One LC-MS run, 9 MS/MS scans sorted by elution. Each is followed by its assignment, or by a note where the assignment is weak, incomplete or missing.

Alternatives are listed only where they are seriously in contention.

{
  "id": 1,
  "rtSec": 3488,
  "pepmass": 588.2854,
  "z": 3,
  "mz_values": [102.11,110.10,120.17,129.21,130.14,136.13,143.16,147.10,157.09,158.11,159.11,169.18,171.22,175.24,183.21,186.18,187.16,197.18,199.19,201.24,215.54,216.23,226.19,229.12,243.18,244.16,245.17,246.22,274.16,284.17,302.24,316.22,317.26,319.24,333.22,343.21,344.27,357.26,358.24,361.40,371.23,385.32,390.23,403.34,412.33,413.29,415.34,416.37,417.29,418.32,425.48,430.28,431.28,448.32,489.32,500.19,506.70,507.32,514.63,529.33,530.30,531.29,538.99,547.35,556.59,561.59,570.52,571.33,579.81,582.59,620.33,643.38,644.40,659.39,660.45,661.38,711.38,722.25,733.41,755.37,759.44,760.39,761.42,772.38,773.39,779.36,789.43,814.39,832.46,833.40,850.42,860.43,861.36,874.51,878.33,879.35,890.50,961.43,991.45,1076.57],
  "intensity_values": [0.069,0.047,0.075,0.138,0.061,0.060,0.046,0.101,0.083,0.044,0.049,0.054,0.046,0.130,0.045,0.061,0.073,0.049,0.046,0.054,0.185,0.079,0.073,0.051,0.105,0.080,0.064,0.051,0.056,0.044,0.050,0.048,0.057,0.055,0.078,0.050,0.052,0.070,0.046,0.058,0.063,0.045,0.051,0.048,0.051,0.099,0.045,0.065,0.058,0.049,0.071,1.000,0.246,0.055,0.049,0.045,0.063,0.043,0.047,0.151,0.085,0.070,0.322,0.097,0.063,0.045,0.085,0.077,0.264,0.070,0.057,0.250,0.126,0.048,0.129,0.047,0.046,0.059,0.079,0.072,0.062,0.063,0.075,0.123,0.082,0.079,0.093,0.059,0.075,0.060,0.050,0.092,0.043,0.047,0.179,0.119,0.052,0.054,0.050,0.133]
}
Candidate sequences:
1) AGLGM(diox)MEGVLENVPSAR (confidence 50%)
2) AGLGMM(diox)EGVLENVPSAR (confidence 30%)
3) something else (confidence 20%)
These differ only in where the modification sits.
Neutral mass: 1761.834 Da
Assignments, assuming the first: y4 430.28, y6 643.38, y4 isotope 431.28, y4(2+) 215.54, b9 878.33, y5 529.33, b2 129.21, y1 175.24, y6 isotope 644.40, y7 772.38, b9 isotope 879.35, y4-NH3 413.29, b9-H2O 860.43, y1-H2O 157.09, b8 779.36, y3 333.22, y7-NH3 755.37, b7 722.25, y2-NH3 229.12, b10 991.45, y3-NH3 316.22, b9-H2O isotope 861.36

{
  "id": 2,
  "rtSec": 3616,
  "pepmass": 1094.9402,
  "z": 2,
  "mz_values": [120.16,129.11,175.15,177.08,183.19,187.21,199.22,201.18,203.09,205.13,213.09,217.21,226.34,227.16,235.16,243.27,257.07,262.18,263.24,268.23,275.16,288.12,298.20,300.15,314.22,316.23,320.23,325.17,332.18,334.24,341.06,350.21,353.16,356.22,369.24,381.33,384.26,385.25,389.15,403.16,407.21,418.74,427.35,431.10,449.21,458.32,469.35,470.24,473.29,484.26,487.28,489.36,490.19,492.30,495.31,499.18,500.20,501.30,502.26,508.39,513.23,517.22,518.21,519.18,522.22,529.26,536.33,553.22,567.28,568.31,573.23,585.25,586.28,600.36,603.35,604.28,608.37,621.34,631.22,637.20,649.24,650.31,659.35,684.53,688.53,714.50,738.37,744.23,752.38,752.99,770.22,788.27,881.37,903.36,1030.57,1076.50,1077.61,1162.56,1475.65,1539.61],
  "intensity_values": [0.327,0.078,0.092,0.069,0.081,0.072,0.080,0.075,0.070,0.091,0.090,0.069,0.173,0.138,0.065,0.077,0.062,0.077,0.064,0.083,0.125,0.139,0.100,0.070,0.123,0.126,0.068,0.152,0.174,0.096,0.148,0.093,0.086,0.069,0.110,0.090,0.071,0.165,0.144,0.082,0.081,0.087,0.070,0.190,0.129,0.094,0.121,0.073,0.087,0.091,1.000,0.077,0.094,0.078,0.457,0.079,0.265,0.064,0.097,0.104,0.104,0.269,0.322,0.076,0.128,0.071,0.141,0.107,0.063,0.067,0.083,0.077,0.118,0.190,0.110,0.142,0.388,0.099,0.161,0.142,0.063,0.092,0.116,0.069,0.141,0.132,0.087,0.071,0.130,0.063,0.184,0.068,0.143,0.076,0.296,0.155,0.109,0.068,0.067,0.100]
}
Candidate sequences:
1) EGFDSLPESSEEEDDM(ox)LDK at M+1 (confidence 99%)
Mods: oxidation on M16
Calculated mass: 2186.8685 Da
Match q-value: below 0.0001
Neutral mass: 2187.866 Da (M+1 peak)
Assignments: F immonium 120.16, b5-H2O 518.21, b4-H2O 431.10, b6-H2O 631.22, y7 881.37, y5 637.20, b5 536.33, y6 752.38, b4 449.21, y4 522.22, b3-H2O 316.23, y13 1539.61, a6 621.34, b3 334.24, y1-H2O 129.11, y2 262.18, b5-H2O isotope 519.18, b2 187.21, b6 649.24

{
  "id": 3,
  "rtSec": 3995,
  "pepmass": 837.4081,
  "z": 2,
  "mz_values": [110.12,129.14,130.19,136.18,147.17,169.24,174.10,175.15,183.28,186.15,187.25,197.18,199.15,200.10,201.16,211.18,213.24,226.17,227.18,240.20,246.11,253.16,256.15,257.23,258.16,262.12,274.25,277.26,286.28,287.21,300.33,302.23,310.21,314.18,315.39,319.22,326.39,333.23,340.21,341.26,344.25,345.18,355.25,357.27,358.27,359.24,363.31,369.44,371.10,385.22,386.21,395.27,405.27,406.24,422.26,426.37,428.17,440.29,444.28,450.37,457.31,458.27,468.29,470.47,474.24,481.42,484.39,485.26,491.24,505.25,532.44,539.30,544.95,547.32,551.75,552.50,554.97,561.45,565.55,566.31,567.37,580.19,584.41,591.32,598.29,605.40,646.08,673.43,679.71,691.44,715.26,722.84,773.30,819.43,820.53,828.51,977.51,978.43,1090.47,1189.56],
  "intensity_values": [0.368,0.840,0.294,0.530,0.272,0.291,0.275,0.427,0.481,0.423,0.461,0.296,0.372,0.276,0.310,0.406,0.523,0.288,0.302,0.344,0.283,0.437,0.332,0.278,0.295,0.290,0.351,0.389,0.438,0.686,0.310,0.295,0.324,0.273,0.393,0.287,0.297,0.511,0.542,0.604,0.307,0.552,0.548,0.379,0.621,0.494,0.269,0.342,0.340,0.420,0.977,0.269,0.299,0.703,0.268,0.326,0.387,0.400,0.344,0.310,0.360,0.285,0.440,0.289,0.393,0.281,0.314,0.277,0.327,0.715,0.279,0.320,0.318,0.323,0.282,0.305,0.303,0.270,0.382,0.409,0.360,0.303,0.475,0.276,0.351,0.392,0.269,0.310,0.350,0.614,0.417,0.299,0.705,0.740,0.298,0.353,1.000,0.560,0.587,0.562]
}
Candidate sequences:
1) GN(deam)NVVVLGTQWGDEGK (confidence 60%)
2) GNN(deam)VVVLGTQWGDEGK (confidence 30%)
These differ only in where the modification sits.
Neutral mass: 1672.802 Da
Assignments, assuming the first: y9 977.51, b4 386.21, y1-H2O 129.14, y7 819.43, y5 505.25, b3 287.21, y6 691.44, y10 1090.47, y11 1189.56, y9 isotope 978.43, y3 333.23, b6 584.41, b5-NH3 468.29, y2-H2O 186.15, b6-H2O 566.31, precursor-H2O(2+) 828.51, y7 isotope 820.53, b5 485.26, y1 147.17

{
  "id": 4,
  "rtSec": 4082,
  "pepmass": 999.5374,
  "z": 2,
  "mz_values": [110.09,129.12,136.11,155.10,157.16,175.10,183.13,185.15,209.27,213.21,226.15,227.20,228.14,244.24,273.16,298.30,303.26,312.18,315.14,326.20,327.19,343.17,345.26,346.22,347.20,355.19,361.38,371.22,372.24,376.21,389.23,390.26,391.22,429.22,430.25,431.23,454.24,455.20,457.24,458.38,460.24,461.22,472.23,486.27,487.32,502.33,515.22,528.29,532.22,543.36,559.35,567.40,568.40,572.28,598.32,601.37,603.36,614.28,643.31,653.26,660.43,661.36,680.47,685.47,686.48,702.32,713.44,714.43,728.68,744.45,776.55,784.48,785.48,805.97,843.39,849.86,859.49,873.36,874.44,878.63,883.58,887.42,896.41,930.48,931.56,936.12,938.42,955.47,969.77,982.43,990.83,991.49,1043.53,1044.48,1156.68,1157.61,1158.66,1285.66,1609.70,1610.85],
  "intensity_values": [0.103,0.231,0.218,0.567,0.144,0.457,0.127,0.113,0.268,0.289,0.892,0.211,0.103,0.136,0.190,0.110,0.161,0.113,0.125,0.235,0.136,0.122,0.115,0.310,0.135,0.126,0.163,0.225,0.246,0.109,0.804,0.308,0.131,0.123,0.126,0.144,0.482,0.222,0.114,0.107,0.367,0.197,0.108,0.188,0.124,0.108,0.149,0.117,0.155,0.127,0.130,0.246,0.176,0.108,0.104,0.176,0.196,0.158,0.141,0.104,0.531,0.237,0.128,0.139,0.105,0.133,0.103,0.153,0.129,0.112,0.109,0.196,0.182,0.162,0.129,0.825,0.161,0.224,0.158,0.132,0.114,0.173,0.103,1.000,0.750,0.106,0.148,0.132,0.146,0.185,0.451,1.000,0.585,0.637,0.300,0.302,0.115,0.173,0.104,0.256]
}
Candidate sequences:
1) (+26)-AKYPDLQIIGGNVATGAGAR (confidence 75%)
2) something else (confidence 25%)
Neutral mass: 1997.060 Da
Assignments: y11 930.48, precursor-NH3(2+) 991.49, b2 226.15, b3 389.23, y11 isotope 931.56, y12 1043.53, y1 175.10, precursor-H2O(2+) 990.83, y13 1156.68, b3-NH3 372.24, b3-H2O 371.22, y10 873.36, Y immonium 136.11, y7 603.36, b4 486.27, b5 601.37, y3 303.26, y10 isotope 874.44, y6 532.22, b6 714.43, y6-NH3 515.22, b8-NH3 938.42, y1-H2O 157.16, y5 431.23, y8 702.32, b8 955.47

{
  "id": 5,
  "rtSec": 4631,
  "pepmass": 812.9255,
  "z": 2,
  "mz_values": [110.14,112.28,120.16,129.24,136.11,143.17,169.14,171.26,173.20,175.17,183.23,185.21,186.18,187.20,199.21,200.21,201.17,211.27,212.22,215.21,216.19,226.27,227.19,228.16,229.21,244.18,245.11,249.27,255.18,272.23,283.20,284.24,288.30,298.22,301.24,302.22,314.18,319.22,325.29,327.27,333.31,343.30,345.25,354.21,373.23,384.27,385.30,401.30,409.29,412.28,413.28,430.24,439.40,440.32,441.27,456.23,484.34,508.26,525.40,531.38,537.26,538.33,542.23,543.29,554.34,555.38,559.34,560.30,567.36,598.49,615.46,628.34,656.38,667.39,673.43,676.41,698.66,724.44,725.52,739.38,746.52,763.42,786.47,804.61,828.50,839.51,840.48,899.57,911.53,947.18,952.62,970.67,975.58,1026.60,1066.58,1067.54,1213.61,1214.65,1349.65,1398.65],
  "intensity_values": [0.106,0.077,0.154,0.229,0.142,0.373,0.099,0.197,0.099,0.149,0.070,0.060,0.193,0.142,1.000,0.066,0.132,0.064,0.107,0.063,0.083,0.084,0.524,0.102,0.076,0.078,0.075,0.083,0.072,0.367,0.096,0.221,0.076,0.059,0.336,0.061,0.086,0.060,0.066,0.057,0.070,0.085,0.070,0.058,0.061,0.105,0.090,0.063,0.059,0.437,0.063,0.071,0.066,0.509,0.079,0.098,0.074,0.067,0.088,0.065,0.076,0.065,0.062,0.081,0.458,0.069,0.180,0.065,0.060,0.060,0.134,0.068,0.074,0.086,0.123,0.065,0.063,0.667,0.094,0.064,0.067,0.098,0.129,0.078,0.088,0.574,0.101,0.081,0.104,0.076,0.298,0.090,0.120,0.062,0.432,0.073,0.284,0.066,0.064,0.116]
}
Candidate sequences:
1) (+26)-SLGQFNLDGINPAPR (confidence 85%)
2) something else (confidence 15%)
Mods: an acetaldehyde adduct on the N-terminus
Calculated mass: 1623.8369 Da
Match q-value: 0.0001
Neutral mass: 1623.836 Da
Assignments: a2 199.21, y7 724.44, y8 839.51, b2 227.19, y4 440.32, y5 554.34, b4 412.28, y10 1066.58, y2 272.23, y9 952.62, y11 1213.61, b3 284.24, b5 559.34, F immonium 120.16, y1 175.17, b7 786.47, b6 673.43, y13 1398.65, a4 384.27, y8 isotope 840.48, y7 isotope 725.52, y6 667.39, y3 343.30, y4 isotope 441.27, y5-NH3 537.26, b6-NH3 656.38, y10 isotope 1067.54, y2-NH3 255.18, y5 isotope 555.38, y3-H2O 325.29, y11 isotope 1214.65, b5 isotope 560.30, a5 531.38, b4 isotope 413.28, b5-NH3 542.23

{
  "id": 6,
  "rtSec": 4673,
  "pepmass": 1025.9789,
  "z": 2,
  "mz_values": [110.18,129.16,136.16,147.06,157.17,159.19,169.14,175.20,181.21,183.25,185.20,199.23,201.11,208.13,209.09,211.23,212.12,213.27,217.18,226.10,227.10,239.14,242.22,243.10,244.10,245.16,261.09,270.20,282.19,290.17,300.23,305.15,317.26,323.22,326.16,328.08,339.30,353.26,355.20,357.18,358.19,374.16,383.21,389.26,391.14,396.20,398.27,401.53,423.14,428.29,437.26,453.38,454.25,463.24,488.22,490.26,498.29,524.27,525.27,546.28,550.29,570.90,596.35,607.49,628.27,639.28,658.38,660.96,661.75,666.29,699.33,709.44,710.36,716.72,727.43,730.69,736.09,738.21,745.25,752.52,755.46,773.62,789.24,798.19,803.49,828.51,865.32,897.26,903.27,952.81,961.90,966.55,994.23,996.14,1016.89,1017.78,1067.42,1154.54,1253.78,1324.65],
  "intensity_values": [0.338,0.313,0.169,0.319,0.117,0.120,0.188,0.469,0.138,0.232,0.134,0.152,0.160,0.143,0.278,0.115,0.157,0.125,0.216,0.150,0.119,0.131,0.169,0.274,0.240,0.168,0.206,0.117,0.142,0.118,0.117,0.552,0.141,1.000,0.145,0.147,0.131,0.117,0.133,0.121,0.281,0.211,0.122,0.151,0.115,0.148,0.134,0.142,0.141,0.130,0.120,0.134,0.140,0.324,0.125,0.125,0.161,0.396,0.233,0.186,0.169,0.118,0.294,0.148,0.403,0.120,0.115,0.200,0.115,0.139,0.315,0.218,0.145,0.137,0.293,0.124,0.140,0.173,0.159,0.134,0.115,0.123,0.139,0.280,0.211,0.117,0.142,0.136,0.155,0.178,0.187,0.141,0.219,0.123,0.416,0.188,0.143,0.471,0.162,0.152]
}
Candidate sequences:
1) HANPC(triox)GVAVSTTILDAYDR (confidence 85%)
2) something else (confidence 15%)
Mods: trioxidation on C5
Calculated mass: 2049.9426 Da
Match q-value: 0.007
Neutral mass: 2049.943 Da
Assignments: b3 323.22, b3-H2O 305.15, y10 1154.54, y1 175.20, precursor-H2O(2+) 1016.89, b6 628.27, y4 524.27, a7 699.33, b7 727.43, b2 209.09, Y immonium 136.16, y11 1253.78, y12 1324.65, y8 966.55, a2 181.21, y6 752.52, y3 453.38, y5 639.28, y2 290.17, y1-H2O 157.17

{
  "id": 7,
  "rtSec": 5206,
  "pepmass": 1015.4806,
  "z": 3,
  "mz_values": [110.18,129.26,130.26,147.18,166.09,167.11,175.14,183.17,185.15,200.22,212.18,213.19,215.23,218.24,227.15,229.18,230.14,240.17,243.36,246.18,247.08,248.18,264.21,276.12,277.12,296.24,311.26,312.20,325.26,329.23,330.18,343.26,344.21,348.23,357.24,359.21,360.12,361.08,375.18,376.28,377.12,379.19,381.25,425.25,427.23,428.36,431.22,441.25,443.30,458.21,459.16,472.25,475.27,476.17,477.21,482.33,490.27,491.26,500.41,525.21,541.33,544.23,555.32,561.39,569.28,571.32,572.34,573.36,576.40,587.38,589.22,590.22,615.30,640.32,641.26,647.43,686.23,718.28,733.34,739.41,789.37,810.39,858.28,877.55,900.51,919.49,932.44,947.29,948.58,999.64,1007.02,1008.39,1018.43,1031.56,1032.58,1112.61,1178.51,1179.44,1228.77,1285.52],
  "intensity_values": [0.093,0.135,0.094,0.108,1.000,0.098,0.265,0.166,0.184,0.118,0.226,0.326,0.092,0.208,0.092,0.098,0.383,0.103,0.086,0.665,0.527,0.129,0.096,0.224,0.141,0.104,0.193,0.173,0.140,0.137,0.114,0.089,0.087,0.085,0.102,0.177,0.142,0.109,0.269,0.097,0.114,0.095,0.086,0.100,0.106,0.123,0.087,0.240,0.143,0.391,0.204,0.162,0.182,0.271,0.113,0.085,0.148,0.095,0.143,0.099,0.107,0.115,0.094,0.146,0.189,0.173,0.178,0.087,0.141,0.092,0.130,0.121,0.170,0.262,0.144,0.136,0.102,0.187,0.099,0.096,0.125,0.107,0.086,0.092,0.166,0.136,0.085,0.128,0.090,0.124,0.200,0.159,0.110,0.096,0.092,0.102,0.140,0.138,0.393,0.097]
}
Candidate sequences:
1) VM(ox)QTLPDVEQ(deam)AVAHAC(cam)VFNQAAATGGDAR (confidence 35%)
2) VM(ox)QTLPDVEQAVAHAC(cam)VFNQAAATGGDAR at M+1 (confidence 25%)
3) VM(ox)QTLPDVEQAVAHAC(cam)VFNQ(deam)AAATGGDAR (confidence 20%)
4) VM(ox)QTLPDVEQAVAHAC(cam)VFN(deam)QAAATGGDAR (confidence 10%)
Neutral mass: 3043.420 Da
Assignments, assuming the first: y2 246.18, y24(2+) 1228.77, b4-H2O or y5-NH3 458.21, b4 476.17, b3 375.18, y1 175.14, y8 718.28, y5 475.27, b5-H2O 571.32, b8 900.51, y20(2+) 1008.39, y6 576.40, y12 1178.51, y7 647.43, b5 589.22, y9 789.37, b4 isotope 477.21, y2-NH3 or b2-H2O 229.18, b3 isotope 376.28, b24(2+) or y25(2+) 1285.52, y11 1031.56, H immonium 110.18

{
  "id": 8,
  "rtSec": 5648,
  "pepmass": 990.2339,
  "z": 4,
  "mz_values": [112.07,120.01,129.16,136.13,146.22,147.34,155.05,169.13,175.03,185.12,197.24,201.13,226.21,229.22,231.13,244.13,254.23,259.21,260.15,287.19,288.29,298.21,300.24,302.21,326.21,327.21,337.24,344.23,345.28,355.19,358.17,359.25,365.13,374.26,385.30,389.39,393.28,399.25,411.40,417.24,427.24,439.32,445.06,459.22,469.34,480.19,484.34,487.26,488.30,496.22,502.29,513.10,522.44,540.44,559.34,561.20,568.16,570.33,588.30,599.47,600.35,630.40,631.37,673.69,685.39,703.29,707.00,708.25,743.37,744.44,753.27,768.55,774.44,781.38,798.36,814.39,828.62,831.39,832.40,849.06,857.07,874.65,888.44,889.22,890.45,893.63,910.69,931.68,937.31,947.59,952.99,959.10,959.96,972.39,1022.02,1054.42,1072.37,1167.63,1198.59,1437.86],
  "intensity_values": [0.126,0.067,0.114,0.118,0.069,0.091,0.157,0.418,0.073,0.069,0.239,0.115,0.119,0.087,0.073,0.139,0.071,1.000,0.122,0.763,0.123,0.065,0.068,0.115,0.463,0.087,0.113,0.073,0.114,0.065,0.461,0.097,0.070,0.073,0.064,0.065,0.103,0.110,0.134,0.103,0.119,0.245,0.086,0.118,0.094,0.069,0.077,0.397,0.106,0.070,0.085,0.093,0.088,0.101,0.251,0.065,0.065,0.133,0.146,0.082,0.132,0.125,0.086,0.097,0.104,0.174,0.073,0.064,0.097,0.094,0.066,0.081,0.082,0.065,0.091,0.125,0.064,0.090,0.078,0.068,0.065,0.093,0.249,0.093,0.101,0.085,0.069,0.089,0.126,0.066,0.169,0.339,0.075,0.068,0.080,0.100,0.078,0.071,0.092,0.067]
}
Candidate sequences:
1) (+26)-FLAETDQGPVPVEITEVEDDHVVVDGNHM(ox)LAGQNLK (confidence 90%)
Mods: an acetaldehyde adduct on the N-terminus and oxidation on M29
Calculated mass: 3956.9102 Da
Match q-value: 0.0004
Neutral mass: 3956.906 Da
Assignments: a2 259.21, b2 287.19, b3 358.17, b4 487.26, y26(3+) 959.10, y5 559.34, b8 888.44, b6 703.29, b5 588.30, b5-H2O 570.33, b7-NH3 814.39, y6 630.40, a4 459.22, y1-H2O 129.16, b4 isotope 488.30, b6-H2O 685.39, y8 890.45, b3 isotope 359.25, y7 743.37, b4-H2O 469.34, y16(2+) 874.65, y11 1198.59, b7 831.39, y4 502.29, y24(3+) 893.63, y4-H2O 484.34, y3 374.26, y13(2+) 707.00, a1 146.22, F immonium 120.01, y26(2+) 1437.86

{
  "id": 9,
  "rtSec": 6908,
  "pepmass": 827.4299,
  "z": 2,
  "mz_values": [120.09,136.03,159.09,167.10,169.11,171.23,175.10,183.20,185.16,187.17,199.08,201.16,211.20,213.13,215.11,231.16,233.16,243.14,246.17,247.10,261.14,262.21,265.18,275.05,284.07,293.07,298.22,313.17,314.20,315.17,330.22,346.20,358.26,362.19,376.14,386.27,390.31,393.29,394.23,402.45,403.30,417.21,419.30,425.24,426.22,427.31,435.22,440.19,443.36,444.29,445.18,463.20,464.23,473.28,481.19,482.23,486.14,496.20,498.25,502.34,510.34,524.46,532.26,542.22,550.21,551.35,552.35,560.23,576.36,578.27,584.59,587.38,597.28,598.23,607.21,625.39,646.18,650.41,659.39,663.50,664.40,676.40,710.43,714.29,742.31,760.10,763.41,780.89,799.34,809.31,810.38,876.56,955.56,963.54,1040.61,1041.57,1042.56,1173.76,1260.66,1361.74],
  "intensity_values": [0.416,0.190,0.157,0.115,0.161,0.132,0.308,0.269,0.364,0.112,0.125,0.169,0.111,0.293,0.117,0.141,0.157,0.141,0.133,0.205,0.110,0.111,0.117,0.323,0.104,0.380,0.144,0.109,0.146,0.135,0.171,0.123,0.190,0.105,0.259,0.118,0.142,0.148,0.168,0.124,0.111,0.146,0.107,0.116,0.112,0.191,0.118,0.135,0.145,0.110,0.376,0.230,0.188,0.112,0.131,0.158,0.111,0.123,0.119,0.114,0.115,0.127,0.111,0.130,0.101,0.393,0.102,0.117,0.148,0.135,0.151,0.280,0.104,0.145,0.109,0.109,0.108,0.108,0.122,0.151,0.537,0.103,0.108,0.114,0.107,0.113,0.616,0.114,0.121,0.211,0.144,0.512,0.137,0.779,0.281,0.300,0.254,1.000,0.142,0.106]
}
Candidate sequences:
1) EM(diox)TSPLSLVISAFAR (confidence 90%)
Mods: dioxidation on M2
Calculated mass: 1652.8444 Da
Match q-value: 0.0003
Neutral mass: 1652.845 Da
Assignments: y11 1173.76, y9 963.54, y7 763.41, y6 664.40, y8 876.56, F immonium 120.09, y5 551.35, b2 293.07, b2-H2O 275.05, y1 175.10, y11(2+) 587.38, b3-H2O 376.14, b4-H2O 463.20, y4 464.23, b3 394.23, y3 393.29, y12 1260.66, b5 578.27, y2 246.17, b4 481.19, a2 265.18, b5-H2O 560.23, y13 1361.74, y5 isotope 552.35, a5 550.21

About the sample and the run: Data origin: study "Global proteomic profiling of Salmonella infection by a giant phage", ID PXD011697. Sample details: organism: Salmonella enterica serovar Typhimurium; material: cells; medium: M9CA medium with glucose. The protease here was trypsin. MS used: Orbitrap Fusion Lumos. Fragment tolerance: 0.5 m/z.